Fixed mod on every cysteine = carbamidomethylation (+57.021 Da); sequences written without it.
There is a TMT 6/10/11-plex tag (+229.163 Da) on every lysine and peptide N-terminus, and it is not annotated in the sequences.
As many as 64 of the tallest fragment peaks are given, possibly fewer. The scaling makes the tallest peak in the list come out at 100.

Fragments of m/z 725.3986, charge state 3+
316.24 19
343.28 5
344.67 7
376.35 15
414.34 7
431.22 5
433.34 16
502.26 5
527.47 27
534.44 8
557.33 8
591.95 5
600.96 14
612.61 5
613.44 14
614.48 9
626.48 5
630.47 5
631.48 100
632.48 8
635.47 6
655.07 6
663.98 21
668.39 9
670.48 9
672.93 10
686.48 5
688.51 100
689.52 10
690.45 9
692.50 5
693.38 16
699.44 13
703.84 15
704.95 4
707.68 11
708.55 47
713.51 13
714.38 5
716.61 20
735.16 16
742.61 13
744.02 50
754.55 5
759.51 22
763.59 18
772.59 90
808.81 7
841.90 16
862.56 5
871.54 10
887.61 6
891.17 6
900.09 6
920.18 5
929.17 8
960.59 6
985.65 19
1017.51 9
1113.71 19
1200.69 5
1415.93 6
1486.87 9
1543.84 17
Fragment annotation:
376.35  y1 +K
433.34  y2 +G
534.44  y3 +T
631.48  y4 +P
316.24  y4(2+)
688.51  y5 +G
759.51  y6 +A
887.61  y8 +GA
343.28  b1 +L
414.34  b2 +A
527.47  b3 +L
742.61  b5 +SQ
985.65  b7 +N[+0.9840]Q
1113.71  b8 +Q
1200.69  b9 +S
600.96  b9(2+)
672.93  b11(2+) +SG
1415.93  b12 +A
708.55  b12(2+)
1486.87  b13 +A
744.02  b13(2+)
1543.84  b14 +G
772.59  b14(2+)
871.54  b16(2+) +PT
900.09  b17(2+) +G
613.44  y4-H2O
670.48  y5-H2O
591.95  b9-H2O(2+)
635.47  b10-H2O(2+)
663.98  b11-H2O(2+)
699.44  b12-H2O(2+)
735.16  b13-H2O(2+)
763.59  b14-H2O(2+)
862.56  b16-H2O(2+)
891.17  b17-H2O(2+)
632.48  y4 M+1
689.52  y5 M+1
Top candidate: LALSQN[+0.9840]QQSSGAAGPTGK
Est. probability: 0.50
Alternatives: LALSQNQ[+0.9840]QSSGAAGPTGK (0.35); LALSQ[+0.9840]NQQSSGAAGPTGK (0.05)
Localization is not certain.
Organism: Homo sapiens
Precursor neutral mass: 2173.174 Da

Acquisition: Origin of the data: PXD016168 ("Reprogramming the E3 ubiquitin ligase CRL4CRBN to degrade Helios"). The origin of the sample is Homo sapiens. Protease: trypsin. Instrument: Orbitrap Fusion Lumos; fragmentation: CID. Fragment m/z values are accurate only to about 0.5.